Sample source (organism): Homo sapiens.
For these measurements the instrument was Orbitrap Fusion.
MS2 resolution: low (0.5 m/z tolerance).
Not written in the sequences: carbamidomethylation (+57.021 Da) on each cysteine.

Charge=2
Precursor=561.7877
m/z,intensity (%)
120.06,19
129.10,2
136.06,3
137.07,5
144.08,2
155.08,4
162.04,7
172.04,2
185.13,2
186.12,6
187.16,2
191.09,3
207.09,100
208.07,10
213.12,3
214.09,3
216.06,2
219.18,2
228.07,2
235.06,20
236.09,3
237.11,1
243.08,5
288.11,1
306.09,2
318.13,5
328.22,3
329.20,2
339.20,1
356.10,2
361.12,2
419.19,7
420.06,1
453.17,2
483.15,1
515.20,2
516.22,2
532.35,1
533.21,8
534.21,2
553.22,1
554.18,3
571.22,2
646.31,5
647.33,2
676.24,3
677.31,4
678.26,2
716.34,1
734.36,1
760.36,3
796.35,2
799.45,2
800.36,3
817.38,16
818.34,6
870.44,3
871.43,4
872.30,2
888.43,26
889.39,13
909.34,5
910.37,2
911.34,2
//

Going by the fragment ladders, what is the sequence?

With a charge of 2+, the precursor at m/z 561.7877 amounts to 1121.561 Da as a neutral molecule.

Series: y; read from: C-terminus; start: water plus a proton (19.018):
y 155.08: +136.06 = a stretch of undetermined residues
y 318.13: +163.05 = Y
y 419.19: +101.06 = T
y 533.21: +114.02 = N
y 646.31: +113.10 = L/I
y 760.36: +114.05 = N
y 817.38: +57.02 = G
y 888.43: +71.05 = A
From: last y ion; to: whole peptide (MH+); difference: 234.14 = maybe A + Y, or F + S, or H + P, or M(+15.99) + S; order not shown

What the steps support is <234.14>AGNLNTY<136.06>; they leave the rest open. Each L may be isoleucine.

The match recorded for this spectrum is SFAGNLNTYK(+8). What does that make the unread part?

Gap 234.14 -> SF (234.100)
Gap 136.06 -> K(+8) (136.109)
The whole peptide comes to 1121.560 Da, against 1121.561 measured.

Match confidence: 99%
Annotation: 207.09 is a2, 888.43 is y8, 235.06 is b2, 120.06 is imm. F, 817.38 is y7, 889.39 is y8 isotope, 533.21 is y4, 419.19 is y3, 818.34 is y7 isotope, 318.13 is y2, 646.31 is y5, 137.07 is y1-H2O, 155.08 is y1, 871.43 is y8-NH3, 136.06 is imm. Y, 760.36 is y6, 870.44 is y8-H2O, 800.36 is y7-NH3, 516.22 is y4-NH3, 872.30 is y8-NH3 isotope, 534.21 is y4 isotope, 647.33 is y5 isotope, 420.06 is y3 isotope